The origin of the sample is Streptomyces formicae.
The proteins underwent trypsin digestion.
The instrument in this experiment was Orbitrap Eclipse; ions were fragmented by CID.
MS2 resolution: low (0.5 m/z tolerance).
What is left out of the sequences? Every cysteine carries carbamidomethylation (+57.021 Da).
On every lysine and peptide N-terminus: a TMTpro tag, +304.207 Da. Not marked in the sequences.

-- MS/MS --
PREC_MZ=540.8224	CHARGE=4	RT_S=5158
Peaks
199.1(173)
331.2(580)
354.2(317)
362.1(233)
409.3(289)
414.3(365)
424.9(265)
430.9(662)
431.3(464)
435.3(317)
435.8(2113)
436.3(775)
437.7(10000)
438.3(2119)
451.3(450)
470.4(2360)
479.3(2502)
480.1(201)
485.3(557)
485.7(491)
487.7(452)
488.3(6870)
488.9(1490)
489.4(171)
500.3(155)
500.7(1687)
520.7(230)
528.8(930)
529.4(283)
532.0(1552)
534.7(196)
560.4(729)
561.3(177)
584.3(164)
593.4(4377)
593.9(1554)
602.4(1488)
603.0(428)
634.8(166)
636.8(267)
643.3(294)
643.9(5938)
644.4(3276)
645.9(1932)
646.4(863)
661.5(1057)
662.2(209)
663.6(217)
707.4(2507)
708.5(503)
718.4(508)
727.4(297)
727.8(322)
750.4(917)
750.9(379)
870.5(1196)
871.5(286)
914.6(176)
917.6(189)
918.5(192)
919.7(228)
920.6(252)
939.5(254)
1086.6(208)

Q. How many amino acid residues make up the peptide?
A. Residue count: 14.

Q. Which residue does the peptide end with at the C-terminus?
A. K = lysine.

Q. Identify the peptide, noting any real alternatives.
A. LAAFYSEVTGRPIK
Match confidence: 99%

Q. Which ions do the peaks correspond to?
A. 451.3 is y1 | 661.5 is y3 | 331.2 is y3(2+) | 409.3 is y4(2+) | 437.7 is y5(2+) | 488.3 is y6(2+) | 602.4 is y8(2+) | 645.9 is y9(2+) | 727.4 is y10(2+) | 560.4 is b3 | 707.4 is b4 | 870.5 is b5 | 435.8 is b5(2+) | 1086.6 is b7 | 593.4 is b8(2+) | 643.9 is b9(2+) | 750.4 is b11(2+) | 636.8 is y9-H2O(2+) | 718.4 is y10-H2O(2+) | 939.5 is b6-H2O | 561.3 is b3+i | 708.5 is b4+i | 871.5 is b5+i

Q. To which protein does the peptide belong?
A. Glyoxalase-like domain-containing protein (KY5_7568, A0A291QM45), residues 17 to 30.